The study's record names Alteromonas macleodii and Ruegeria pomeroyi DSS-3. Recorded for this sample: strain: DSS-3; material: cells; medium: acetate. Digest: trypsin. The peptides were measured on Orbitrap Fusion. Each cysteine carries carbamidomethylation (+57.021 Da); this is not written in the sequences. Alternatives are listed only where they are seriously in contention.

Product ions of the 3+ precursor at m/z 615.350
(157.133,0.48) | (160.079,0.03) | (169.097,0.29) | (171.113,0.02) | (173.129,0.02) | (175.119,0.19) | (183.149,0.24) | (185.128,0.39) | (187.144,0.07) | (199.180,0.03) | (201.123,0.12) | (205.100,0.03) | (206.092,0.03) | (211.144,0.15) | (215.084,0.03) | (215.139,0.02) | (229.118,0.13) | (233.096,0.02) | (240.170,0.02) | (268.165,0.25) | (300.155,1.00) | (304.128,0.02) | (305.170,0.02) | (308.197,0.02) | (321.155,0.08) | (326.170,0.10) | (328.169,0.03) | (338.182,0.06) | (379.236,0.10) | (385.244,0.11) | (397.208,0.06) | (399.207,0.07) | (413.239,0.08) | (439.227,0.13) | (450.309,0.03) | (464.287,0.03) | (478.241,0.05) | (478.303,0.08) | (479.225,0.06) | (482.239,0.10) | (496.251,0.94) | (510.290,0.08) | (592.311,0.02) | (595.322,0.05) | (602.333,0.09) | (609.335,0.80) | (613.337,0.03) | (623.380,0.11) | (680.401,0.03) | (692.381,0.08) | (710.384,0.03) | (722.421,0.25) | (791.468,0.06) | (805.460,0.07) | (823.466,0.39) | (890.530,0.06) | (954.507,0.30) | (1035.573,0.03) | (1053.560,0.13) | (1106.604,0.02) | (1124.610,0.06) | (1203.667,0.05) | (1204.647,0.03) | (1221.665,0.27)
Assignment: ALDLPLPAVMTLIGTYR - 99%
Modifications: none | Formula: C85H142N20O23S | Theoretical neutral mass: 1843.0277 Da | Explained intensity: 91% | Cleavages seen: 15 of 16 | Protein match: Aspartate carbamoyltransferase catalytic subunit (SPO0286, Q5LX76) | Location: 101-117 | Taxon: Ruegeria pomeroyi
Peak assignments: 157.133 a_2 | 169.097 internal PA | 171.113 internal AV | 175.119 y_1 | 183.149 internal LP-CO | 185.128 b_2 | 187.144 internal TL-CO | 201.123 internal LD-CO | 205.100 internal MT-CO | 211.144 internal LP | 215.084 internal MT-H2O | 215.139 internal TL | 229.118 internal LD | 233.096 internal MT | 268.165 internal PAV | 300.155 b_3 | 305.170 y_5++ | 308.197 internal PLP | 321.155 y_2-NH3 | 326.170 internal DLP | 338.182 y_2 | 379.236 internal PLPA | 385.244 a_4 | 399.207 internal PAVM | 413.239 b_4 | 439.227 y_3 | 478.241 y_4-H2O | 478.303 internal PLPAV | 479.225 y_4-NH3 | 496.251 y_4 | 510.290 b_5 | 592.311 y_5-NH3 | 602.333 y_11-H2O++ | 609.335 y_5 | 613.337 internal PAVMTL | 623.380 b_6 | 722.421 y_6 | 791.468 b_8 | 805.460 y_7-H2O | 823.466 y_7 | 890.530 b_9 | 954.507 y_8 | 1035.573 y_9-H2O | 1106.604 y_10-H2O | 1124.610 y_10 | 1204.647 y_11-NH3 | 1221.665 y_11